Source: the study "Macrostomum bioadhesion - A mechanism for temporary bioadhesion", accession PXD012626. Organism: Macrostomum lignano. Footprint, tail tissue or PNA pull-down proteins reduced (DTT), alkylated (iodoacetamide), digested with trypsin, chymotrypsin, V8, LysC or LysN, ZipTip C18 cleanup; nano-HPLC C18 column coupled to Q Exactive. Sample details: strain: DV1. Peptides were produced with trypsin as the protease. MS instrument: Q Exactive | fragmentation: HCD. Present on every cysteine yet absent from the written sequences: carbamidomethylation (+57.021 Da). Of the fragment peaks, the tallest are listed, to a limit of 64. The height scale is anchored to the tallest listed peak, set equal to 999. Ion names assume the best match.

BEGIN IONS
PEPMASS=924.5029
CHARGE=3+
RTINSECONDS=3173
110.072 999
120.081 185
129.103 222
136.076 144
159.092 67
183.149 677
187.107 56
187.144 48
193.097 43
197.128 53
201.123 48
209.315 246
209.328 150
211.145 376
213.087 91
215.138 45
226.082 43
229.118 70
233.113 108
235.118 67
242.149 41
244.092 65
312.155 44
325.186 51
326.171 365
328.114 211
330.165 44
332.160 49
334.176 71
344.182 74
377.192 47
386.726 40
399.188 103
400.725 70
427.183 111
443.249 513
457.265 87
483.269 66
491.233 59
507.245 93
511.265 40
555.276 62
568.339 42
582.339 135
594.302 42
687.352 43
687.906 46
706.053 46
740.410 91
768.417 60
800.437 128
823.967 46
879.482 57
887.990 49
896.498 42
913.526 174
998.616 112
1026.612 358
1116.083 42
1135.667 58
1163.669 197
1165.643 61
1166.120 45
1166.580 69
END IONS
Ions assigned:
* 233.11 = y2
* 443.25 = y4
* 377.19 = b3
* 491.23 = b4
* 687.35 = b6
* 344.18 = b6++
* 800.44 = b7
* 400.73 = b7++
* 913.53 = b8
* 457.27 = b8++
* 1026.61 = b9
* 1163.67 = b10
* 582.34 = b10++
* 887.99 = b16++
* 896.50 = b8-NH3
* 879.48 = b16-NH3++
* 193.10 = a2
* 998.62 = a9
* 1135.67 = a10
* 183.15 = internal PL-CO
* 197.13 = internal PV
* 201.12 = internal LD-CO
* 211.15 = internal PL
* 213.09 = internal PD
* 229.12 = internal LD
* 235.12 = internal HP
* 312.16 = internal DVP
* 325.19 = internal PLGG
* 326.17 = internal PLD
* 328.11 = internal PDD
* 427.18 = internal PDDV
* 511.27 = internal PLGGW
* 110.07 = imm(H)
* 136.08 = imm(Y)
* 159.09 = imm(W)
Call: GYRNPVLLLHPLGGWTKPDDVPLDV
Match confidence: fairly confident
Modified residues: none
Elemental formula: C129H199N33O35
Calculated monoisotopic mass: 2770.4806 Da
Matched intensity: 72%
Bond coverage: 10 of 24
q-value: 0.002
Precursor neutral mass: 2770.487 Da